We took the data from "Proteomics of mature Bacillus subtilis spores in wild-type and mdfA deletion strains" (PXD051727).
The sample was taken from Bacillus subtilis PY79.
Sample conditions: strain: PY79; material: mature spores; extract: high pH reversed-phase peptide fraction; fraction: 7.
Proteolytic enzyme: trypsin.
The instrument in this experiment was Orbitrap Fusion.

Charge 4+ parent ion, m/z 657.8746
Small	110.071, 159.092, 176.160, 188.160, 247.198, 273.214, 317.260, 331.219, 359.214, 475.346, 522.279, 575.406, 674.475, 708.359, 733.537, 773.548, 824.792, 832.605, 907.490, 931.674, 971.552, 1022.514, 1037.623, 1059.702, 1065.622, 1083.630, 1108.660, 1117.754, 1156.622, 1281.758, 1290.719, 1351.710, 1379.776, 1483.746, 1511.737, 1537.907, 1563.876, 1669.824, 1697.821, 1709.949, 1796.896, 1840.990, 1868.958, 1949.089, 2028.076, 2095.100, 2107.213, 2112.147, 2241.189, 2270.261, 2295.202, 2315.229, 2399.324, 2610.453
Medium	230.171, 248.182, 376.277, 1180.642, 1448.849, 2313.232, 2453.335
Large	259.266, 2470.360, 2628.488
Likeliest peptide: (+229.16)-EYWK(+229.16)DGNC(+57.02)WVVK(+229.16)K(+229.16) - confident
Modified residues: a TMT 6/10/11-plex tag on the N-terminus, a TMT 6/10/11-plex tag on K4, carbamidomethylation on C8, a TMT 6/10/11-plex tag on K12 and a TMT 6/10/11-plex tag on K13; Error: -0.5 ppm; Bonds covered: 11 of 12; Source protein: Spore coat protein G (cotG, P39801); Location: 180-192; Protein's organism: Bacillus subtilis; Precursor neutral mass: 2627.469 Da; Order not shown by the fragments: G6-N7
Marked peaks: immonium W at 159.092, tag ion at 230.171, a1+ at 331.219, b1+ at 359.214, y1+ at 376.277, b2+ at 522.279, b3+ at 708.359, y2+ at 733.537, y3+ at 832.605, y4+ at 931.674, a4+ at 1037.623, b4+ at 1065.622, y5+ at 1117.754, b5+ at 1180.642, b7+ at 1351.710, y8+ at 1448.849, a8+ at 1483.746, b8+ at 1511.737, y9+ at 1563.876, a9+ at 1669.824, b9+ at 1697.821, b10+ at 1796.896, y11+ at 2107.213, precursor+ at 2628.488